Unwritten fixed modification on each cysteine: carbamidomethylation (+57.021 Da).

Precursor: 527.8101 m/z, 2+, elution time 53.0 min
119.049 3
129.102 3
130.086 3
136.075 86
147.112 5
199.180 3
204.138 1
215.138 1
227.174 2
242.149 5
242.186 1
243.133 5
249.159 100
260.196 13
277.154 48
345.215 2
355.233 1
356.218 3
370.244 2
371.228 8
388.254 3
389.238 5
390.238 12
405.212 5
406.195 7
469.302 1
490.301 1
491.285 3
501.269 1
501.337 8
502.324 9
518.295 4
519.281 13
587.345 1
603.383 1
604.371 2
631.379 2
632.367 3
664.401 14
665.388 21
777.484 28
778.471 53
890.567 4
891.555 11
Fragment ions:
- 129.102: y1-H2O
- 130.086: y1-NH3
- 136.075: imm Y
- 147.112: y1
- 199.180: LL-CO internal
- 215.138: LQ(deam)-CO internal
- 227.174: LL internal
- 242.186: y2-H2O
- 243.133: LQ(deam) internal
- 249.159: a2
- 260.196: y2
- 277.154: b2
- 356.218: LQ(deam)I internal
- 371.228: y3-H2O
- 389.238: y3
- 390.238: b3
- 406.195: YLQ(deam) internal
- 502.324: y4
- 519.281: LYLQ(deam) internal
- 665.388: y5
- 778.471: y6
- 891.555: y7
Possible identities:
#1 YLLYLQ(deam)IK 95%
Monoisotopic mass: 1053.6110 Da
Explained intensity: 81%
Taxon: Homo sapiens

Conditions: Sample species: Homo sapiens. Digestion was done with trypsin. The spectra were recorded with HCD fragmentation.